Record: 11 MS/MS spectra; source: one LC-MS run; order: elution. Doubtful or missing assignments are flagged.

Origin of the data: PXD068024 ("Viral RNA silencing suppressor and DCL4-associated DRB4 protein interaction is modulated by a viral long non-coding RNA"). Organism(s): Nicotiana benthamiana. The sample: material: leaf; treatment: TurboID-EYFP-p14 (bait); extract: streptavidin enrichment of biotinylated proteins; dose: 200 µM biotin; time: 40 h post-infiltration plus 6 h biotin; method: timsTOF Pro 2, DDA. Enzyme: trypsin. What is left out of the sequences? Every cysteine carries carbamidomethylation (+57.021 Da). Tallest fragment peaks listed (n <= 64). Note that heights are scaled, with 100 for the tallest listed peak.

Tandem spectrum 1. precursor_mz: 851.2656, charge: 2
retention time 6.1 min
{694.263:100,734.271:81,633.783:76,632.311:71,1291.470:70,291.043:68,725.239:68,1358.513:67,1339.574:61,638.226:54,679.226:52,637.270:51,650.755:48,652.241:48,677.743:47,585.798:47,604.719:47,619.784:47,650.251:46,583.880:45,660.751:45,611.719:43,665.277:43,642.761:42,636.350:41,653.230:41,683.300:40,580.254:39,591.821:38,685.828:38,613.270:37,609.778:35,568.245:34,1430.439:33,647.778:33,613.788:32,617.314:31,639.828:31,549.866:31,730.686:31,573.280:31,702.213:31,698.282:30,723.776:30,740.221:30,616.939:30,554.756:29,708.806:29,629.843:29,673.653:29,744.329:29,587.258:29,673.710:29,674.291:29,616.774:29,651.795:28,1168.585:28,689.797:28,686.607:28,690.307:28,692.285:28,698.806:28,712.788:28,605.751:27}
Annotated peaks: nothing assigned
Interpretation: no peptide assigned

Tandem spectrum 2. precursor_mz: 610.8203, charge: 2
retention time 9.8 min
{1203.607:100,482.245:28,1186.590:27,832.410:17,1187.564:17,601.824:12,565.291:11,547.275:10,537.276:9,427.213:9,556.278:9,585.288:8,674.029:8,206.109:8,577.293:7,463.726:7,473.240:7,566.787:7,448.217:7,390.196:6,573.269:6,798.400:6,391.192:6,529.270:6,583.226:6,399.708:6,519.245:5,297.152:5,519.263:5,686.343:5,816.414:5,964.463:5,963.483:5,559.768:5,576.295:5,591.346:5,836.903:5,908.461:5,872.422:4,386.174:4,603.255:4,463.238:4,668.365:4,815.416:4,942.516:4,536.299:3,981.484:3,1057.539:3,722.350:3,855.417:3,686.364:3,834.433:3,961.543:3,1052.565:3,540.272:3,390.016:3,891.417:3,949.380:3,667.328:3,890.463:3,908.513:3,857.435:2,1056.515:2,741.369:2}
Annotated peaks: nothing assigned
Interpretation: unknown

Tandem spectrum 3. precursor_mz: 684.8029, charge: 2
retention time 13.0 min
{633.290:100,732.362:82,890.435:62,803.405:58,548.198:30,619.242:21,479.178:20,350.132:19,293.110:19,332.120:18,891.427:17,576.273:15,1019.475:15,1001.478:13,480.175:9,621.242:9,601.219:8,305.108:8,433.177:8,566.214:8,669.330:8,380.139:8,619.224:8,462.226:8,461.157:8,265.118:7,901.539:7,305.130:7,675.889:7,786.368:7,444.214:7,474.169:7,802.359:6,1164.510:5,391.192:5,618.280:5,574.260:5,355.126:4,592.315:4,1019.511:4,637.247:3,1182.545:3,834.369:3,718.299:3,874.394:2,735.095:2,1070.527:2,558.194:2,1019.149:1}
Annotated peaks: nothing assigned
Interpretation: unidentified

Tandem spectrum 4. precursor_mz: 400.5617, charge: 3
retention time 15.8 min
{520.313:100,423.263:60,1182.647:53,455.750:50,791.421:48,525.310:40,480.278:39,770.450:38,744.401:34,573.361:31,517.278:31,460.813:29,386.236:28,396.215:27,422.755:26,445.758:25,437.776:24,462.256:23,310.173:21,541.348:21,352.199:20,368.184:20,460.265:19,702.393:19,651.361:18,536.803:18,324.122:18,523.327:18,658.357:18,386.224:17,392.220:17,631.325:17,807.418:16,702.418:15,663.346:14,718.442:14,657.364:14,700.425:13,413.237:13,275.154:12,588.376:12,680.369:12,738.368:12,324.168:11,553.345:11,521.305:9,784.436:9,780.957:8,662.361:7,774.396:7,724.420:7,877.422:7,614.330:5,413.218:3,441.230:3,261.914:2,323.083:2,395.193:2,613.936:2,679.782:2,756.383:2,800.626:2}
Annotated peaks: 310.173: y2+, 352.199: int TLH, 423.263: y3+, 445.758: b8++, 520.313: y4+, 525.310: b5-H2O+, 657.364: y5+, 662.361: b6-H2O+, 663.346: b6-NH3+, 680.369: b6+, 770.450: y6+
Interpretation: QLSTLHPIYK (70%)

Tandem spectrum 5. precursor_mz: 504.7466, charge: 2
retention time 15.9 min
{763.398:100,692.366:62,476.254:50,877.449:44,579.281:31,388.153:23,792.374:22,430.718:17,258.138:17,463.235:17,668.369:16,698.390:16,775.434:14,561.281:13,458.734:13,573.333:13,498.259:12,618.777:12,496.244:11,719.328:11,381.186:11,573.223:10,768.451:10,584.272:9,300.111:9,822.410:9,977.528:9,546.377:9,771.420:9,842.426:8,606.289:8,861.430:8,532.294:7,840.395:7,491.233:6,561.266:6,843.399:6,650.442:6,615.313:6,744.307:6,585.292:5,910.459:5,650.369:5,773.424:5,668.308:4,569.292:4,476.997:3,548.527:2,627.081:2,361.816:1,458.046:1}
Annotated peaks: 430.718: y8-NH3++, 561.266: y5-H2O+, 579.281: y5+, 692.366: y6+, 763.398: y7+, 877.449: y8+
Interpretation: MNALAMTEK (75%)

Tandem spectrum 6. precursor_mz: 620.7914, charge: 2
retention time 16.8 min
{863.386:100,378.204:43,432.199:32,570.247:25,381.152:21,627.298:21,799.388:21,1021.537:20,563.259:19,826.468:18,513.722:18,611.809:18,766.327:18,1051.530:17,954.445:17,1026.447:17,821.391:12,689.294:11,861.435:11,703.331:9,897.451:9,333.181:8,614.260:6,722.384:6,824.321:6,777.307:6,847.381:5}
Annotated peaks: 378.204: b3+, 432.199: y7++, 513.722: y8++, 766.327: y6+, 799.388: y7-CH4SO+, 863.386: y7+, 1026.447: y8+
Interpretation: TLYPDEDM(ox)LK (65%)

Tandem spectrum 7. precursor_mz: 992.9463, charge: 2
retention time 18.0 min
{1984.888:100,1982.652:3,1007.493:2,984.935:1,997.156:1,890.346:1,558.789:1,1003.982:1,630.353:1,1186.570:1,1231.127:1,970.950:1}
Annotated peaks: nothing assigned
Interpretation: no confident match

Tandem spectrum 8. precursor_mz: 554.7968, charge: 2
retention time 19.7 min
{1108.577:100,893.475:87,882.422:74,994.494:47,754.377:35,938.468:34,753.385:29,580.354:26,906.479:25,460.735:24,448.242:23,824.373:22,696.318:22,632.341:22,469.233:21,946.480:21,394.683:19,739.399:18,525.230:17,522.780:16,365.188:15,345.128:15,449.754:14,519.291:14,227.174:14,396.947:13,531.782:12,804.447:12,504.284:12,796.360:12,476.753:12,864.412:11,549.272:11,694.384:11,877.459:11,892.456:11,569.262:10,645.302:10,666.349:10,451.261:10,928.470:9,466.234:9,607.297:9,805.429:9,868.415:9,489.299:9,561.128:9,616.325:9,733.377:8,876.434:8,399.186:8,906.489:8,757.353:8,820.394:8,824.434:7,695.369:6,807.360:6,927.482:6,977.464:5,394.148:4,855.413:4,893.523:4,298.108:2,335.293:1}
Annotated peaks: 227.174: b2+, 365.188: y3+, 466.234: y4+, 666.349: y6+, 753.385: y7+, 864.412: y8-H2O+, 882.422: y8+
Interpretation: LIESSLTSMK (85%)
Residues the ladder does not order: S5-L6, S8-K10

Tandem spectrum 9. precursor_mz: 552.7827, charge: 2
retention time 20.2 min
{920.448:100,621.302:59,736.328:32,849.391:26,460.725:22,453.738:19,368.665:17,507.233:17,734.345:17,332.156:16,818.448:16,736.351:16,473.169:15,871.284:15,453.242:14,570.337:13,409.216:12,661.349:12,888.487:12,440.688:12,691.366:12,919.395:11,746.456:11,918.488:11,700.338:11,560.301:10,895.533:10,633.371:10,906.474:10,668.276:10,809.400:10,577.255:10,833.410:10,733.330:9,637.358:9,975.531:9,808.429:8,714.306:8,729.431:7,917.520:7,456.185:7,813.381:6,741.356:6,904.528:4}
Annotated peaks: 368.665: y6++, 409.216: y3+, 460.725: y8++, 621.302: y5+, 736.328: y6+, 920.448: y8+
Interpretation: AIALDPDYAR (40%)

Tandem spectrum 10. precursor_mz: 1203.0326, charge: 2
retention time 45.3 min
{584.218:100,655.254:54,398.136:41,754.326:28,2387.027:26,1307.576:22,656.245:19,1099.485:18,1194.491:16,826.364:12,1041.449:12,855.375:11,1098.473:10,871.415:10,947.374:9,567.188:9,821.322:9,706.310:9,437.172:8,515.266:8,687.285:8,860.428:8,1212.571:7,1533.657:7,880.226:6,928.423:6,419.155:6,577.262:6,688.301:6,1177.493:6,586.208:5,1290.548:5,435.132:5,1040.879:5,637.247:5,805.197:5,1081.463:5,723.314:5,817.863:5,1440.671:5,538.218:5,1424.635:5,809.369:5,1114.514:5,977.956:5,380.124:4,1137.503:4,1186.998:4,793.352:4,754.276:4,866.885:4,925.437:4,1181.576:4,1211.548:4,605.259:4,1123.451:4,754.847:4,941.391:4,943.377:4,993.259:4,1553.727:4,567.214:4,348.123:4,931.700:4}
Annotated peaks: nothing assigned
Interpretation: no peptide assigned

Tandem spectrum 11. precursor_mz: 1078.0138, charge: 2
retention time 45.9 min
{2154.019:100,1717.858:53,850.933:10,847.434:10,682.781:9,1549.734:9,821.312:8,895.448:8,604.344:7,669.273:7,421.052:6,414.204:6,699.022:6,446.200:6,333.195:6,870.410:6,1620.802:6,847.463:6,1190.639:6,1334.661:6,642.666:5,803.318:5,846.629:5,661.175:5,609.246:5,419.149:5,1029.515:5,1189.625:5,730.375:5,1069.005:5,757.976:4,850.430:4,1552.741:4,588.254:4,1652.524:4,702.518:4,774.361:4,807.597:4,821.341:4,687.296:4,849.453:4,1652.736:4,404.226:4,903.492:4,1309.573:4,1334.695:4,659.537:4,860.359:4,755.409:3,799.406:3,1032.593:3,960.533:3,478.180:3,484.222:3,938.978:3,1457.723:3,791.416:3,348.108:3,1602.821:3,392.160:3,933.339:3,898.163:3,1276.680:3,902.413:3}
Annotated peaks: nothing assigned
Interpretation: unknown
A peptide near this m/z would explain some peaks: YDSAPATDGSGTALGWTVAWK (2+), giving 333.195: y2+, 404.226: y3+, 604.344: y5+, 960.533: y8+, 1620.802: y16+, 1717.858: y17+